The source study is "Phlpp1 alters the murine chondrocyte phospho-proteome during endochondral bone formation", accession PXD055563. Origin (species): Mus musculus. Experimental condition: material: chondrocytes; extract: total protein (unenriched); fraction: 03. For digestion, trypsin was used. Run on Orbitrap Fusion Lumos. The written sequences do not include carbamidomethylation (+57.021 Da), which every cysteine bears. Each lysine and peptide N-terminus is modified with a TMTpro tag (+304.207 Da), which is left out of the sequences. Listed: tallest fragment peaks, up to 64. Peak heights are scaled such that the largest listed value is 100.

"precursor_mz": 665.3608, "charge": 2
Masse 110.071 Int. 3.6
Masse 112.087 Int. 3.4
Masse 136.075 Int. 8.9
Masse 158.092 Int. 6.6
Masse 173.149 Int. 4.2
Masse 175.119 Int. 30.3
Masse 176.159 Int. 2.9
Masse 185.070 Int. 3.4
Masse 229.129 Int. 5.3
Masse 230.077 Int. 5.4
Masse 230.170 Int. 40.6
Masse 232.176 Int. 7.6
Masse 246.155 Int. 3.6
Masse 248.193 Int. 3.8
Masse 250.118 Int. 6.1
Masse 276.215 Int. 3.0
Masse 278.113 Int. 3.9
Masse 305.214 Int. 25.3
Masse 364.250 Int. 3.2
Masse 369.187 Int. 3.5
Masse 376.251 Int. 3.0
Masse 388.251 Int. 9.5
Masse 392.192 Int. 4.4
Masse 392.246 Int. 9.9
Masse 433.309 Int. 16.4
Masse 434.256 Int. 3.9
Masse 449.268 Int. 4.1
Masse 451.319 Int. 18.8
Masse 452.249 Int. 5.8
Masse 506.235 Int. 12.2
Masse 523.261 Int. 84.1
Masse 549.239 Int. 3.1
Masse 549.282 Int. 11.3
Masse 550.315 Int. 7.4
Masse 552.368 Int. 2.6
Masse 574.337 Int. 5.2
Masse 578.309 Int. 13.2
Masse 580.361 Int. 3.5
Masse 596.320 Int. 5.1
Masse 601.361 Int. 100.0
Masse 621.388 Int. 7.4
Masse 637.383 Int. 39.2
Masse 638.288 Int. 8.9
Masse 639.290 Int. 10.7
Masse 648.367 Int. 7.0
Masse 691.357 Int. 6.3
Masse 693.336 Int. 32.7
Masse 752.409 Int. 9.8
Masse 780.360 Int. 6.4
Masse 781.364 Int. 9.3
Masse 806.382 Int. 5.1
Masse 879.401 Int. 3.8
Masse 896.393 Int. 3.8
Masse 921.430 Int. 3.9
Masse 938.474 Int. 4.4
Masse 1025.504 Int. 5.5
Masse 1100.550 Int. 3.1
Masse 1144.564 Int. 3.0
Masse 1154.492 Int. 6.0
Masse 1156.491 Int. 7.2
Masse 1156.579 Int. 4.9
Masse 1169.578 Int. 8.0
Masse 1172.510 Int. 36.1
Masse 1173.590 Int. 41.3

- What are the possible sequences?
  SGEDGEK
Match probability: 99%

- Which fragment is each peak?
  451.319: y1
580.361: y2
637.383: y3
752.409: y4
938.474: y6
392.246: b1
449.268: b2
578.309: b3
693.336: b4
879.401: b6
433.309: y1-H2O
364.250: a1
550.315: a3
305.214: whole tag

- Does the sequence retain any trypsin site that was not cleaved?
  Zero missed sites.

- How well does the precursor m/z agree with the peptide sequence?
  The calculated m/z comes out at 665.3607, for an error of +0.1 ppm.

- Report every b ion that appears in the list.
  b1, b2, b3, b4 and b6.

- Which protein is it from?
  Matrin-3 (Matr3, Q8K310), residues 630 to 636 (not unique: other genes encoding it, 1).